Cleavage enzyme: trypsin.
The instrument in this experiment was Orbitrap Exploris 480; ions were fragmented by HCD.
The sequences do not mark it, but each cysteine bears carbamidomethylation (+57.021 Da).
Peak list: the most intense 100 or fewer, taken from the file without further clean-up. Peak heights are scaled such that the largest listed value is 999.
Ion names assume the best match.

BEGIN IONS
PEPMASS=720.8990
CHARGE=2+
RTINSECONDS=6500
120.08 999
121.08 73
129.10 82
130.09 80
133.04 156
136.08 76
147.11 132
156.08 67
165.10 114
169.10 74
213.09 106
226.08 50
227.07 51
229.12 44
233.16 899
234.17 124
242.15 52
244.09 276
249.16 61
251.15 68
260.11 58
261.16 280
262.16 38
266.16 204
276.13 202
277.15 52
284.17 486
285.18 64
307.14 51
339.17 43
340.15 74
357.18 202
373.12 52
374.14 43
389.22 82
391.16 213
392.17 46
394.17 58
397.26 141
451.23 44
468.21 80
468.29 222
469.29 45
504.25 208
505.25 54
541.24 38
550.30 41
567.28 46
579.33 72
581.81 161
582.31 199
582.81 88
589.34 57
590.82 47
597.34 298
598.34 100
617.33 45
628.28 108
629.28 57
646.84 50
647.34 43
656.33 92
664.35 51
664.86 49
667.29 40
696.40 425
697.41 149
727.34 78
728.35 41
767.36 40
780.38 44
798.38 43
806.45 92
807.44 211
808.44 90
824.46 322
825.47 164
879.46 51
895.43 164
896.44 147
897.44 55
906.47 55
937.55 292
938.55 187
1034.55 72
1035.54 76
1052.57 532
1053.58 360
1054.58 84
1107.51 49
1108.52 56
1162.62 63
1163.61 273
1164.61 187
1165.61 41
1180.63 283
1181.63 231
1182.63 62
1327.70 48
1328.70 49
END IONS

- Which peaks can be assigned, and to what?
  147.11 → y1
284.17 → y2
397.26 → y3
468.29 → y4
597.34 → y5
696.40 → y6
824.46 → y7
937.55 → y8
1052.57 → y9
1180.63 → y10
590.82 → y10^2
1327.70 → y11
664.35 → y11^2
261.16 → b2
389.22 → b3
504.25 → b4
617.33 → b5
129.10 → y1-H2O
130.09 → y1-NH3
266.16 → y2-H2O
579.33 → y5-H2O
806.45 → y7-H2O
807.44 → y7-NH3
1035.54 → y9-NH3
1162.62 → y10-H2O
1163.61 → y10-NH3
581.81 → y10-H2O^2
233.16 → a2
589.34 → a5
229.12 → int(DL)
242.15 → int(LQ)
244.09 → int(QD)
251.15 → int(LH)
276.13 → int(FQ)
357.18 → int(QDL)
391.16 → int(FQD)
451.23 → int(EALH)
120.08 → imm(F)
121.08 → imm(F) 13C
234.17 → a2 13C
262.16 → b2 13C
285.18 → y2 13C
392.17 → int(FQD) 13C
469.29 → y4 13C
505.25 → b4 13C
582.31 → y10-H2O^2 13C
582.81 → y10-H2O^2 13C2
598.34 → y5 13C
664.86 → y11^2 13C
697.41 → y6 13C
808.44 → y7-NH3 13C
825.47 → y7 13C
938.55 → y8 13C
1053.58 → y9 13C
1054.58 → y9 13C2
1164.61 → y10-NH3 13C
1165.61 → y10-NH3 13C2
1181.63 → y10 13C
1182.63 → y10 13C2
1328.70 → y11 13C

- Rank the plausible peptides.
  LFQDLQVEALHK
Confidence: very strong, 99%
Other candidates: none close

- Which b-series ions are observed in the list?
  b2, b3, b4 and b5.

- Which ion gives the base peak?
  You are looking at imm(F) at m/z 120.08, which corresponds to the immonium ion of phenylalanine.

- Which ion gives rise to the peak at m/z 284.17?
  The ion y2 gives the peak at m/z 284.17; it corresponds to the last 2 residues (HK), charge 1+.